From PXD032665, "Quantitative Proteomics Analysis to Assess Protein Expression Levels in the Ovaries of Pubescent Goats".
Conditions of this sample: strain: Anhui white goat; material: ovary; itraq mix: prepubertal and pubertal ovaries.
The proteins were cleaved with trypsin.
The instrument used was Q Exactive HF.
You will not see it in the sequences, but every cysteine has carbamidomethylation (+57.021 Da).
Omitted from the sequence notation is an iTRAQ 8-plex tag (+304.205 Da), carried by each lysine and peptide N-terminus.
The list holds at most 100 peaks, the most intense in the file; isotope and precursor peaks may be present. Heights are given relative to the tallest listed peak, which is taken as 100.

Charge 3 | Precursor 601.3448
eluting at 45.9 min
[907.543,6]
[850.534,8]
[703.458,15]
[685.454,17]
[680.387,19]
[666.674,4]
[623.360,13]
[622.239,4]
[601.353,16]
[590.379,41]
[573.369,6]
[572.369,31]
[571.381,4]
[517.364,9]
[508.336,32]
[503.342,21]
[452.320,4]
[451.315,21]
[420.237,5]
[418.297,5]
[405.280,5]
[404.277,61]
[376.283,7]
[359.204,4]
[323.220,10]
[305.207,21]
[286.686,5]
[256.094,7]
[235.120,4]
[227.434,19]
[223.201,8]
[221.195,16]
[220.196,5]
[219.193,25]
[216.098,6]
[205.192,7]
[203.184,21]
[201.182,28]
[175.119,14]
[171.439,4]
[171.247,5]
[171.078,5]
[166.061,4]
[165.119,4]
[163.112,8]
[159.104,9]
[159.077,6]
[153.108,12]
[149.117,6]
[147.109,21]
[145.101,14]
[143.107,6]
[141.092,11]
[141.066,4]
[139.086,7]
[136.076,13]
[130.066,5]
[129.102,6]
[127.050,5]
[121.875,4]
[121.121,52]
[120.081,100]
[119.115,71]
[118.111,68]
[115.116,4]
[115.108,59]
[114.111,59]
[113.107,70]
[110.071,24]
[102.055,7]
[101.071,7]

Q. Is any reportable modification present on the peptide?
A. No, nothing to report.

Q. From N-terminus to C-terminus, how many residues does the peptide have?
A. 12 residues.

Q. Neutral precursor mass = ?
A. 1801.013 Da; that is (m/z − 1.00728) times 3.

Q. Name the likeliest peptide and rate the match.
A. VVSIFGNTGDGK, firm, 99%

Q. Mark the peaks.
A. 119.12 -> reporter ion, 113.11 -> reporter ion, 118.11 -> reporter ion, 404.28 -> b1, 115.11 -> reporter ion, 114.11 -> reporter ion, 121.12 -> reporter ion, 590.38 -> b3, 508.34 -> y2, 572.37 -> b3-H2O, 451.32 -> y1, 503.34 -> b2, 680.39 -> y4, 685.45 -> b4-H2O, 703.46 -> b4, 623.36 -> y3, 850.53 -> b5, 376.28 -> a1, 159.08 -> int TG, 216.10 -> int NT, 573.37 -> b3-H2O iso1, 907.54 -> b6, 405.28 -> b1 iso1, 452.32 -> y1 iso1, 141.07 -> int TG-H2O, 115.12 -> reporter ion

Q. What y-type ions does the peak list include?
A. y1, y2, y3 and y4.

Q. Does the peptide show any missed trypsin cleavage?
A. Missed cleavages: none.

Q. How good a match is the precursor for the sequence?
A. The calculated value is m/z 601.3471, and the resulting error is -3.9 ppm.

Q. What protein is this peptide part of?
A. Zinc finger FYVE domain-containing protein 1 (ZFYVE1, A0A452E914), residues 182 to 193.